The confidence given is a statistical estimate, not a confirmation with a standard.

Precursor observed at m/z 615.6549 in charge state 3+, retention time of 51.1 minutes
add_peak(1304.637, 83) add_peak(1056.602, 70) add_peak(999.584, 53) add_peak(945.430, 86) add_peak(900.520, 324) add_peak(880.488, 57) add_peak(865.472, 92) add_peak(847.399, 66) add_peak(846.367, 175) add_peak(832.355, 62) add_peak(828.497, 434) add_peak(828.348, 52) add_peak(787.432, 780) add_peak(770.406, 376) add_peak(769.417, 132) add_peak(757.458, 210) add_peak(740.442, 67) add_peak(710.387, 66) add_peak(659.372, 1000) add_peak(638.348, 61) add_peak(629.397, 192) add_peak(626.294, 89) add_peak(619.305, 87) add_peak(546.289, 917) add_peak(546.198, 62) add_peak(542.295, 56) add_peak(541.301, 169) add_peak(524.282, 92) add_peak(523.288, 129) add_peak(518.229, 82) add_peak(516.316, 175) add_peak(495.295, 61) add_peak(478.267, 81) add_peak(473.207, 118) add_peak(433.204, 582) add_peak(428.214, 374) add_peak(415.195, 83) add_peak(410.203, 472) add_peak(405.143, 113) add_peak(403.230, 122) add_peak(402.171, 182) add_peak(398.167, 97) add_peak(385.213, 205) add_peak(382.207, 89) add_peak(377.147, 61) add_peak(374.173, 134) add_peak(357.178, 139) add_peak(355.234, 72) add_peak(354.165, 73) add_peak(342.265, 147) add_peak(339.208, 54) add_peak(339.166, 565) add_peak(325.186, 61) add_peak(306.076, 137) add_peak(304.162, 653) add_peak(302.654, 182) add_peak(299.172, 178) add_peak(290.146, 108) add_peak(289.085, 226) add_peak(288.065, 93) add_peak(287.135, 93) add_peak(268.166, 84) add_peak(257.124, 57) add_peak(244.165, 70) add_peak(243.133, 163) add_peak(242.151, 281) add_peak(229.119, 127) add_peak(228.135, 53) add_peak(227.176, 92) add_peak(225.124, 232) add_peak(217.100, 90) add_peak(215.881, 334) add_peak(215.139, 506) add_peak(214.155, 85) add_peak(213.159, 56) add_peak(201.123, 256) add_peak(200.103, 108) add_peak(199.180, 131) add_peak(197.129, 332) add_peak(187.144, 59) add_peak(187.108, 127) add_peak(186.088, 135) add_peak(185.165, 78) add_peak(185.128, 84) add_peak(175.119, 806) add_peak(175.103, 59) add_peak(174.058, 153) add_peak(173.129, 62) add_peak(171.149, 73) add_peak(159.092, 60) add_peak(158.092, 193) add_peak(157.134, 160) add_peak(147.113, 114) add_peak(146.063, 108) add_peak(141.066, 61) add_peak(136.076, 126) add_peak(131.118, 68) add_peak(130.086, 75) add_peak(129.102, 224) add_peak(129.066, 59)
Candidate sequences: {"ELNAICSDVLQLIEER": "99%"}
Modified residues: none | Mass error: +4.3 ppm | Matched intensity: 63% | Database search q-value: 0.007 | Protein match: 14-3-3 protein zeta:delta (EmuJ_001060100, A0A068YL65) | Taxon: Echinococcus multilocularis | Precursor neutral mass: 1843.943 Da
Matched peaks:
157.134  int. AI-CO
158.092  y1-NH3
175.119  y1
185.128  int. AI
185.165  int. VL-CO
186.088  int. NA
199.180  int. LI-CO
213.159  int. VL
214.155  int. LQ-CO
215.139  a2
217.100  int. IC
225.124  b2-H2O
227.176  int. LI
228.135  int. LN
242.151  int. LQ
243.133  b2
287.135  y2-NH3
288.065  int. CSD-H2O
299.172  int. LNA
304.162  y2
306.076  int. CSD
339.166  b3-H2O
355.234  int. LQL
357.178  b3
385.213  y6-H2O²⁺
405.143  int. CSDV
410.203  b4-H2O
415.195  y3-H2O
428.214  b4
433.204  y3
523.288  b5-H2O
541.301  b5
546.289  y4
626.294  b6-H2O
659.372  y5
769.417  y6-H2O
770.406  y6-NH3
787.432  y6
828.348  b8-H2O
846.367  b8
900.520  y7
945.430  b9
999.584  y8

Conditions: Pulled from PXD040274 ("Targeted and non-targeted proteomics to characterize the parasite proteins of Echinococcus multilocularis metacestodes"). The sample is from Echinococcus multilocularis. Recorded for this sample: material: metacestode vesicle tissue; method: nanoLC C18, Q Exactive, data-dependent label-free. Protein cleavage by trypsin. The peptide ions were fragmented by HCD.